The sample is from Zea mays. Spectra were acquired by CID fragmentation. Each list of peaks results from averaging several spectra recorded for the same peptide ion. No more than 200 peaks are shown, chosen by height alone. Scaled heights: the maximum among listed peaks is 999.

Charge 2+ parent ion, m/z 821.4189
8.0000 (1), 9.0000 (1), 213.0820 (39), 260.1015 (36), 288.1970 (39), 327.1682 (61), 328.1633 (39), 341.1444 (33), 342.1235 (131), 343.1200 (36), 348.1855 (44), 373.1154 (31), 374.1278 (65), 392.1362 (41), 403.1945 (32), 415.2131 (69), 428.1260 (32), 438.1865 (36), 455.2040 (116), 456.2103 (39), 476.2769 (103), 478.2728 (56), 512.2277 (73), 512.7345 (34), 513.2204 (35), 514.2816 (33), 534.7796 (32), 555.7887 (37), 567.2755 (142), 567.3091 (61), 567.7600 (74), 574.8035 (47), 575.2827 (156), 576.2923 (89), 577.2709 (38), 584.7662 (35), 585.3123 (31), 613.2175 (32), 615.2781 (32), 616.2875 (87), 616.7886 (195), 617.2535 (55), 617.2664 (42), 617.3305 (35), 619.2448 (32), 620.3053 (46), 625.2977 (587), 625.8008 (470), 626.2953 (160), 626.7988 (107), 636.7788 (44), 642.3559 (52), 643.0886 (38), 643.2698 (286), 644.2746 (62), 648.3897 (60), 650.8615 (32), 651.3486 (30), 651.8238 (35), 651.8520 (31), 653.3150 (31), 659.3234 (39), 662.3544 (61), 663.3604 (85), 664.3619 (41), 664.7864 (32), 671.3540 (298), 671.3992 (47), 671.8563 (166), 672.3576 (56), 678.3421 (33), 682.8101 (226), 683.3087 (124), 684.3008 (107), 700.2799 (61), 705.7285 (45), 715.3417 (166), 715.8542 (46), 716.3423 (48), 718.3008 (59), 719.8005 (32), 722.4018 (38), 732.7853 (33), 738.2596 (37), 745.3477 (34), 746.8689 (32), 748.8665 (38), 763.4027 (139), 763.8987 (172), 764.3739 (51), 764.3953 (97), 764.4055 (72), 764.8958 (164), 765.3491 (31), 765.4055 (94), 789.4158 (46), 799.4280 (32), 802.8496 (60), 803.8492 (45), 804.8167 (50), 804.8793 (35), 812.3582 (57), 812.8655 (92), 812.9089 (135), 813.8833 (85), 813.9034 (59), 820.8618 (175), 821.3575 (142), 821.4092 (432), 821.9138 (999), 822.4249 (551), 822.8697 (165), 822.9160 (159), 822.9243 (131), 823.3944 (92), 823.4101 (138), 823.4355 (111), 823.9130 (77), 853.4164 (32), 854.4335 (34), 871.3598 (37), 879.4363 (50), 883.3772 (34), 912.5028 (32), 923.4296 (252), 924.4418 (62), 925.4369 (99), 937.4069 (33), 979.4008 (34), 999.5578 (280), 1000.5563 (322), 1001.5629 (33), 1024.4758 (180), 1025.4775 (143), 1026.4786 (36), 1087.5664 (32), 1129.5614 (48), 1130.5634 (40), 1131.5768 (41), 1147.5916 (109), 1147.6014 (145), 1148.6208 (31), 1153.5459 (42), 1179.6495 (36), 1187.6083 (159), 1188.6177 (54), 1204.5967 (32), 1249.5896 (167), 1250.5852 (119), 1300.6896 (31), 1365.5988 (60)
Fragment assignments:
mz,ion
575.2827,y4
789.4158,y6
999.5578,y8
1187.6083,y10
1300.6896,y11
650.8615,y11++
763.8987,y13++
213.0820,b2
342.1235,b3
455.2040,b4
512.2277,b5
643.2698,b6
853.4164,b8
1204.5967,b11
671.3540,y5-NH3
585.3123,y10-H2O++
642.3559,y11-NH3++
615.2781,a6
812.9089,precursor-NH3++
821.4092,precursor++
625.2977,PEIGMP internal
456.2103,b4 M+1
576.2923,y4 M+1
626.2953,PEIGMP internal M+1
644.2746,b6 M+1
672.3576,y5-NH3 M+1
764.3953,y13++ M+1
764.4055,y13++ M+1
764.8958,y13++ M+2
765.4055,y13++ M+3
854.4335,b8 M+1
1000.5563,y8 M+1
1001.5629,y8 M+2
1188.6177,y10 M+1
Peptide: DPEIGMPLTIHQYK
Chance of being right: 0.99
Mods: none; Backbone bonds with an ion: 9 of 13; Residues the ladder does not order: P7-L8, T9-I10, Q12-K14